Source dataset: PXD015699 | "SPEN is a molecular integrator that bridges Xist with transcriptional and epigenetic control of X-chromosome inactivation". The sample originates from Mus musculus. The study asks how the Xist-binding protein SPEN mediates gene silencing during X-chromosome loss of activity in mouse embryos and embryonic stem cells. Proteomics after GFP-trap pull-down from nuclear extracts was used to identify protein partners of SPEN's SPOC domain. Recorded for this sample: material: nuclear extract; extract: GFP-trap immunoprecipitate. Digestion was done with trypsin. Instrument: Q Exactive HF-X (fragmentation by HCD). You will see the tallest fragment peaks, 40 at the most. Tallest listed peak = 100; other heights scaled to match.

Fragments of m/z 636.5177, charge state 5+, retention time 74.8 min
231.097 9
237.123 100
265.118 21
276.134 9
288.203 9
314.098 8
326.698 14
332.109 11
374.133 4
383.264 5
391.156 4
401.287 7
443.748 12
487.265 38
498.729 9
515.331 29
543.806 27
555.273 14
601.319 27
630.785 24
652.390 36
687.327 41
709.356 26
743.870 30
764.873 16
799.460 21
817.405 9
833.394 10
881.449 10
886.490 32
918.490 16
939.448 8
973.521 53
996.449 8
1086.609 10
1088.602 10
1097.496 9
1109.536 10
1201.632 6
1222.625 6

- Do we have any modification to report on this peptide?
  No, none.

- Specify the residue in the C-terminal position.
  Arginine [R].

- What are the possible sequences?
  TYTETINHHYLLFQDTDLSSFHNLLR
Reliability: very strong
Also possible: nothing close

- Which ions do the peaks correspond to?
  - 237.123: a2
- 973.521: y8
- 687.327: b11^2
- 487.265: y8^2
- 652.390: y5
- 886.490: y7
- 743.870: b12^2
- 515.331: y4
- 601.319: y10^2
- 543.806: y9^2
- 709.356: y12^2
- 630.785: b10^2
- 265.118: b2
- 799.460: y6
- 764.873: y13-17^2
- 326.698: y5^2
- 443.748: y7^2
- 332.109: int DTD
- 1086.609: y9
- 231.097: int TE
- 288.203: y2
- 817.405: b13^2
- 1097.496: b9
- 276.134: int FQ
- 314.098: int DTD-18
- 401.287: y3
- 1201.632: y10

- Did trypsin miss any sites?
  Missed sites: 0.